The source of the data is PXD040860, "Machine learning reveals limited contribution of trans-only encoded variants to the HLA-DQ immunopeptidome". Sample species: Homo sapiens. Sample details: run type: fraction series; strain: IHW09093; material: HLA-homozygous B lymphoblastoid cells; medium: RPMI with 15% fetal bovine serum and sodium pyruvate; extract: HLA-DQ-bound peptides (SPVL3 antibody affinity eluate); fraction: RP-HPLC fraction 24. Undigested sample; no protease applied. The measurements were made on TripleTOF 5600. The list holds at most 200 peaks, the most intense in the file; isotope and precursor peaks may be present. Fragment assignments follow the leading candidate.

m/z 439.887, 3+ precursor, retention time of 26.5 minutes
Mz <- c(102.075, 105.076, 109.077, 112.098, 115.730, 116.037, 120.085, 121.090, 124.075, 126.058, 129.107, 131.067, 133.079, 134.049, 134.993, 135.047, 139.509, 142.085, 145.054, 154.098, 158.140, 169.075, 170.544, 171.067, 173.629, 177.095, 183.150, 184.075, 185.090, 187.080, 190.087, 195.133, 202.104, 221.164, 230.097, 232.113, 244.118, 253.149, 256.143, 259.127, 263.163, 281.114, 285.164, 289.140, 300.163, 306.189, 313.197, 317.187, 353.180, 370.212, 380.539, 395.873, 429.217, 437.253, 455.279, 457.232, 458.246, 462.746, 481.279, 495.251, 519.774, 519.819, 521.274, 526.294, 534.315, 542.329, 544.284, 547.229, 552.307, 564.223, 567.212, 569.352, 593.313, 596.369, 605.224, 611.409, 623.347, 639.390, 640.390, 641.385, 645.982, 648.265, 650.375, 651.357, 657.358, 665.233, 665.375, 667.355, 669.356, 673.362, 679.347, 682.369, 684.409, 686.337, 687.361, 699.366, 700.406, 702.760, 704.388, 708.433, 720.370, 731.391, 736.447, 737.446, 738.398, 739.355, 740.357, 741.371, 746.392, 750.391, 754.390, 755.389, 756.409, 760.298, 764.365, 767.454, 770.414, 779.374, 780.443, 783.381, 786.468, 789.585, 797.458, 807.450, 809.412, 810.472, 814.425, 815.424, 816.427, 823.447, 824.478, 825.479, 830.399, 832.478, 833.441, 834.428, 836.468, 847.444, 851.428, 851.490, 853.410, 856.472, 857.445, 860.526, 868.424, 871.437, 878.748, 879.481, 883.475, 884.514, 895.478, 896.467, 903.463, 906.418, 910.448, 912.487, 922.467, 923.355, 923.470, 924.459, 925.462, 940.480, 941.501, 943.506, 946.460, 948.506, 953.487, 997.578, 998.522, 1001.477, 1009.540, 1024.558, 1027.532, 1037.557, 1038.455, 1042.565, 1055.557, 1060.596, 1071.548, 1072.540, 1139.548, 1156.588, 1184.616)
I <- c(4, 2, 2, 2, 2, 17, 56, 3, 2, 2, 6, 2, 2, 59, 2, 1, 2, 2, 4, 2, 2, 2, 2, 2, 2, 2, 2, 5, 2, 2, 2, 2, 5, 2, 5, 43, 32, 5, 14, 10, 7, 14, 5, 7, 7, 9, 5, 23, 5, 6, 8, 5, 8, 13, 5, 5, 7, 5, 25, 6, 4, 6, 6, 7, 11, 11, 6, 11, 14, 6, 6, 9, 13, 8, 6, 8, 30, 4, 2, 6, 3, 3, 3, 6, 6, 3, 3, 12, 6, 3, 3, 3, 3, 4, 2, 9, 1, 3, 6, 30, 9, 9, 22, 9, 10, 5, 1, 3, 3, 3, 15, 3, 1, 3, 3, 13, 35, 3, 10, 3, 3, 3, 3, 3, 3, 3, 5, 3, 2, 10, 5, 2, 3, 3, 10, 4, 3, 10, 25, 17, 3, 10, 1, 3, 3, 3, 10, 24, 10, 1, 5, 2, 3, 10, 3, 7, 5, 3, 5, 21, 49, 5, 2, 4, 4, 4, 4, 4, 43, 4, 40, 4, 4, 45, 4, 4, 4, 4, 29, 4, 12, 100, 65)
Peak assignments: 281.114 is y2, 353.180 is b4, 481.279 is b5, 552.307 is b6, 623.347 is b7, 736.447 is b8, 1037.557 is b10, 1184.616 is b11, 534.315 is b6-18, 833.441 is b9-18, 834.428 is b9-17, 737.446 is b8 isotope
Interpretation: PPSAKAAIDWFD
How sure: almost certain, 99%
Mods: none
Chemical formula: C62H88N14O18
Calculated monoisotopic mass: 1316.6401 Da
Precursor neutral mass: 1316.639 Da
Residues whose order the peaks leave open: P1-A4, D9-W10